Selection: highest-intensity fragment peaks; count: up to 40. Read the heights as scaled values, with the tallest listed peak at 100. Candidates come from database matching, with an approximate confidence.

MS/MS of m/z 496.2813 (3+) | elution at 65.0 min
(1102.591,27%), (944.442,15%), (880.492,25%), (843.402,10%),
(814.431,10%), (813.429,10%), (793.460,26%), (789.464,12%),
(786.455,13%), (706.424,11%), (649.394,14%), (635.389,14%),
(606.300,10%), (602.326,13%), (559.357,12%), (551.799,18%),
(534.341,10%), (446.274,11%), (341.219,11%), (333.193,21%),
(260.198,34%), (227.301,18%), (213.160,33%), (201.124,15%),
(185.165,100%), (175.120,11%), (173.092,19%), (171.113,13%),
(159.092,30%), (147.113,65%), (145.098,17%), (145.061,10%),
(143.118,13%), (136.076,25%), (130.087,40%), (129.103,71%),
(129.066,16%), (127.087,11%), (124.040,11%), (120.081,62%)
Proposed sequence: IVATSGTAHFLELK 99%
Mods: none; Chemical formula: C68H111N17O20; Mass error: +2.0 ppm; Share of listed intensity explained: 62%; Bonds covered: 7 of 13
Peaks accounted for: 147.113 -> y1 | 260.198 -> y2 | 649.394 -> y5 | 786.455 -> y6 | 1102.591 -> y10 | 551.799 -> y10(2+) | 602.326 -> y11(2+) | 213.160 -> b2 | 129.103 -> y1-18 | 130.087 -> y1-17 | 185.165 -> a2 | 143.118 -> VA-28 internal | 145.061 -> SG internal | 145.098 -> AT-28 internal | 171.113 -> VA internal | 173.092 -> AT internal | 120.081 -> imm(F)

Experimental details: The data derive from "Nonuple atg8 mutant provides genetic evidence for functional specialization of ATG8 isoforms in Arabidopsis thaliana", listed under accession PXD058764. The sample was prepared from Arabidopsis thaliana. Conditions of this sample: strain: Col-0; material: seedlings, 7-day-old; extract: streptavidin pull-down of biotinylated proteins, on-bead trypsin digest. Enzymatic digestion was performed using trypsin. Instrument = Orbitrap Exploris 480; fragmentation = HCD.